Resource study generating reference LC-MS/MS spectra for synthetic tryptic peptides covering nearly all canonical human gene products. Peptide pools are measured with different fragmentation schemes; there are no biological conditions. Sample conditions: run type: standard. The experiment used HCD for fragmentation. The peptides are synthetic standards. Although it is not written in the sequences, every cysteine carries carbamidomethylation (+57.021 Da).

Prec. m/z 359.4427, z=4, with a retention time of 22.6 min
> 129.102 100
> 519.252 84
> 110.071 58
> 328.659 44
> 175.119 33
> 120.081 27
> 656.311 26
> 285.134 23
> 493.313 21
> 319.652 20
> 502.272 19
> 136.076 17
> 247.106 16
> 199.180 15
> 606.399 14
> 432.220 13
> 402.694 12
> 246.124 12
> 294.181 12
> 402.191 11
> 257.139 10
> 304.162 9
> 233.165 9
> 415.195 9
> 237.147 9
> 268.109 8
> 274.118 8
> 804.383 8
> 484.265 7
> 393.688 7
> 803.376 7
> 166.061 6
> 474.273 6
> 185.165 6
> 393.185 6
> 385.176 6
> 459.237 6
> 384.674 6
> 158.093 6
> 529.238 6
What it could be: {"QYKVLFHSQER": "confident"}
Mods: none | Error: +0.1 ppm | Explained intensity: 61% | Bonds covered: 6 of 10 | Measured neutral mass: 1433.742 Da | Stretches of unproven order: Q1-L5
Explained peaks: immonium H at 110.071, immonium F at 120.081, immonium Y at 136.076, y1-NH3 at 158.093, y1 at 175.119, FH-CO internal at 257.139, b2-H2O at 274.118, FH internal at 285.134, y2 at 304.162, y5-H2O++ at 319.652, y5++ at 328.659, y6-H2O++ at 393.185, y6++ at 402.191, y6++ M+1 at 402.694, y3-NH3 at 415.195, y3 at 432.220, b8++ at 502.272, y4 at 519.252, y5 at 656.311, y6 at 803.376